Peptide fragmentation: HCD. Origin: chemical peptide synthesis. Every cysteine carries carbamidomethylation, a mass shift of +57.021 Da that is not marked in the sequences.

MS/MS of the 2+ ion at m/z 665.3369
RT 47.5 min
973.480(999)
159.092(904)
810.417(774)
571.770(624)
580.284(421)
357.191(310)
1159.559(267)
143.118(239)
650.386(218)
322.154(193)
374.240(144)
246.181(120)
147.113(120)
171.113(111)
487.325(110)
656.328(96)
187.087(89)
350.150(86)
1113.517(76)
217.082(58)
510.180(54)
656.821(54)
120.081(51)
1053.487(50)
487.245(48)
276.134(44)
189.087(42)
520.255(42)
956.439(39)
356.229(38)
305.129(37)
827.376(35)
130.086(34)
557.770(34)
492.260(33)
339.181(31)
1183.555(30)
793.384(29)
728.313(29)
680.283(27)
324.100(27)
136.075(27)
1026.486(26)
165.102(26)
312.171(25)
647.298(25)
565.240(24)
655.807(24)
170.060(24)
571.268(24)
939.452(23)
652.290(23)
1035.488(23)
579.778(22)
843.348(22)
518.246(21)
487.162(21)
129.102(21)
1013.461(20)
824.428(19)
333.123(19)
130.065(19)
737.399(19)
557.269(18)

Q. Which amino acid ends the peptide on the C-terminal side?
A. Lysine, written K.

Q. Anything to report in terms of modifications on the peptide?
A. No, none to report.

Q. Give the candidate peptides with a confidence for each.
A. GLWYCYLQVK - 0.99

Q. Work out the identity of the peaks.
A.
m/z 147.11: y1
m/z 246.18: y2
m/z 374.24: y3
m/z 487.33: y4
m/z 650.39: y5
m/z 810.42: y6
m/z 973.48: y7
m/z 487.25: y7++
m/z 1159.56: y8
m/z 580.28: y8++
m/z 171.11: b2
m/z 357.19: b3
m/z 520.26: b4
m/z 680.28: b5
m/z 843.35: b6
m/z 956.44: b7
m/z 1183.56: b9
m/z 129.10: y1-H2O
m/z 130.09: y1-NH3
m/z 356.23: y3-H2O
m/z 793.38: y6-NH3
m/z 571.77: y8-NH3++
m/z 339.18: b3-H2O
m/z 143.12: a2
m/z 492.26: a4
m/z 652.29: a5
m/z 656.33: p-H2O++
m/z 656.82: p-NH3++
m/z 322.15: int(WY-CO)
m/z 324.10: int(YC)
m/z 350.15: int(WY)
m/z 487.16: int(YCY)
m/z 510.18: int(WYC)
m/z 565.24: int(CYLQ)
m/z 136.08: imm Y
m/z 159.09: imm W

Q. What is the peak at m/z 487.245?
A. The ion observed at m/z 487.245 is y7++. It represents the last 7 residues (YCYLQVK), charge 2+.

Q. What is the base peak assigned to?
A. It is y7 at m/z 973.480: the last 7 residues (YCYLQVK), charge 1+.

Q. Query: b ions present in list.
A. b2, b3, b4, b5, b6, b7 and b9.